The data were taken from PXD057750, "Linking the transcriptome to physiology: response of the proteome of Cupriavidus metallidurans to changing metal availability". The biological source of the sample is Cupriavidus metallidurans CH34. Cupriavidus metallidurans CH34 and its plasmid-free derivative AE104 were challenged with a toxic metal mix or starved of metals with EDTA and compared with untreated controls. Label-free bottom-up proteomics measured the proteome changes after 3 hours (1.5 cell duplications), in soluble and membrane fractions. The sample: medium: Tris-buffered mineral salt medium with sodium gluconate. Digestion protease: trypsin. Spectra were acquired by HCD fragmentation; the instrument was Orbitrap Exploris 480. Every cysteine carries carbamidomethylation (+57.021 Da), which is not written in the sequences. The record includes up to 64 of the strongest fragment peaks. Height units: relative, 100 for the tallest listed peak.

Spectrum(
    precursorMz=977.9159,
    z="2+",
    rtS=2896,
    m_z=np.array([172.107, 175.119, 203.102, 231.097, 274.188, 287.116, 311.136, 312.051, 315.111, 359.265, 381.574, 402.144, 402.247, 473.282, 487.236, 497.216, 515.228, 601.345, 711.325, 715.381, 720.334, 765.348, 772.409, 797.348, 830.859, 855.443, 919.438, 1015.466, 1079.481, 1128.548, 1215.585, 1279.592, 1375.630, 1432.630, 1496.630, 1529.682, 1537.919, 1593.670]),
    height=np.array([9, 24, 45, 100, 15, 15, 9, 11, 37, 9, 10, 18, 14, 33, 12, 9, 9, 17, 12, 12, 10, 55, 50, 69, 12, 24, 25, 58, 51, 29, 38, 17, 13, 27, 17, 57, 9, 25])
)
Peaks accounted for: {"y1 +R": 175.119, "y2 +V": 274.188, "y3 +Q": 402.247, "y4 +A": 473.282, "y5 +Q": 601.345, "y6 +N": 715.381, "y7 +G": 772.409, "y8 +M[Oxidation]": 919.438, "y9 +C": 1079.481, "y11 +SL": 1279.592, "y13 +GC": 1496.630, "y14 +P": 1593.670, "y14++": 797.348, "b2 +TE": 231.097, "y8-CH4SO": 855.443, "y11-CH4SO": 1215.585, "y14-CH4SO++": 765.348, "a2": 203.102, "internal-PGC": 315.111, "internal-PGCS": 402.144, "internal-PGCSL": 515.228}
Possible peptides:
#1 TEMPGCSLCM[Oxidation]GNQAQVR, probability 0.99
Modified residues: oxidation on M10; Theoretical neutral mass: 1953.8165 Da; Explained intensity: 69%; Bonds covered: 13 of 16; Protein match: Aconitate hydratase B (acnB, Q1LCH1); Protein's organism: Cupriavidus metallidurans; Neutral mass: 1953.817 Da; Order not fixed by the main ion series: T1-E2, G5-C6, S7-L8